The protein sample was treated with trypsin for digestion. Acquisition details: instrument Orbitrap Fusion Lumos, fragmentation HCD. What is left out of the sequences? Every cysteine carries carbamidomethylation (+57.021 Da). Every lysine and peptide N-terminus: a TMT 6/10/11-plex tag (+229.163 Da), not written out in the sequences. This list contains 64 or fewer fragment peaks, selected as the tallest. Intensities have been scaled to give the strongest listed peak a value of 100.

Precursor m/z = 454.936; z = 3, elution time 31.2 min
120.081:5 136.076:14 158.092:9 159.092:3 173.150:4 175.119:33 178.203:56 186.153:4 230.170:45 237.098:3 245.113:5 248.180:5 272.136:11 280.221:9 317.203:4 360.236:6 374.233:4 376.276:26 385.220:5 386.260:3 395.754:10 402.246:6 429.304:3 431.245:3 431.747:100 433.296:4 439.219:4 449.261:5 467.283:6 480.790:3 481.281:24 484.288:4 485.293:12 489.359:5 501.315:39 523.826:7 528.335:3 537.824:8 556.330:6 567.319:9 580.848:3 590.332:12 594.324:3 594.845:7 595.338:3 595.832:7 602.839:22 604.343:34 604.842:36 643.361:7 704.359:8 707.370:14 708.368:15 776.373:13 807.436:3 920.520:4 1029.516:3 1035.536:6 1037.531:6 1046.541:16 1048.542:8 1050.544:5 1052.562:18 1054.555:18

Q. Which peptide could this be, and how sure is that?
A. KCDVLNR (0.99)

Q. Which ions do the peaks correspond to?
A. 175.119 y1, 402.246 y3, 501.315 y4, 776.373 y6, 374.233 b2^2, 431.747 b3^2, 481.281 b4^2, 537.824 b5^2, 594.845 b6^2, 158.092 y1-NH3, 272.136 y2-NH3, 385.220 y3-NH3, 484.288 y4-NH3, 449.261 precursor-NH3^3, 230.170 cleaved tag

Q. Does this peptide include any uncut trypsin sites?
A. Yes: after K1 (1 in all).

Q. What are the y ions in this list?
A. y1, y3, y4 and y6.

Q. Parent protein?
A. Isoamyl acetate-hydrolyzing esterase 1 homolog (Iah1, Q9DB29), residues 46 to 52.